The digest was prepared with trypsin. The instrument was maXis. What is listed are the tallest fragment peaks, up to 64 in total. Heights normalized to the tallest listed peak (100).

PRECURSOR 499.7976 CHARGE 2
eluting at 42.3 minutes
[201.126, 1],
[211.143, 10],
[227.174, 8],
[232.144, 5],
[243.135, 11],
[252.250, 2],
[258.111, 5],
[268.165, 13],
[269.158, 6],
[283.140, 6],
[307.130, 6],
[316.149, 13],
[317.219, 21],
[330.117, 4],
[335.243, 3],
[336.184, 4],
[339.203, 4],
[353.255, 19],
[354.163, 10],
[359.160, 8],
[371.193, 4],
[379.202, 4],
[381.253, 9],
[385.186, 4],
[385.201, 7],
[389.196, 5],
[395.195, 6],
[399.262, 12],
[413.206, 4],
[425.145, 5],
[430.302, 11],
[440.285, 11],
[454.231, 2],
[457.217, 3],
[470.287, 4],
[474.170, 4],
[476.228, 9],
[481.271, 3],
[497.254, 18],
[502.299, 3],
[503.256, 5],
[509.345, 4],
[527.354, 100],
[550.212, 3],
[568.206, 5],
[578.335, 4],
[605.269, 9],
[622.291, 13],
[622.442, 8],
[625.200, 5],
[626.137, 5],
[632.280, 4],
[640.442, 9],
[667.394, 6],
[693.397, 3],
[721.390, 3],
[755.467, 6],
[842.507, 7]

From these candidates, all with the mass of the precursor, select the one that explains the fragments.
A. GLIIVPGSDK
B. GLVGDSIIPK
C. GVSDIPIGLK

The answer is C, GVSDIPIGLK. Matches (b and y ions) = 1 for A, 0 for B and 7 for C.

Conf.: 0.99
Labelled peaks: 268.165 internal-PIG, 316.149 internal-SDI, 317.219 y3, 359.160 b4, 381.253 internal-IPIG, 413.206 internal-SDIP, 430.302 y4, 454.231 b5-H2O, 527.354 y5, 640.442 y6, 721.390 b8-H2O, 755.467 y7, 842.507 y8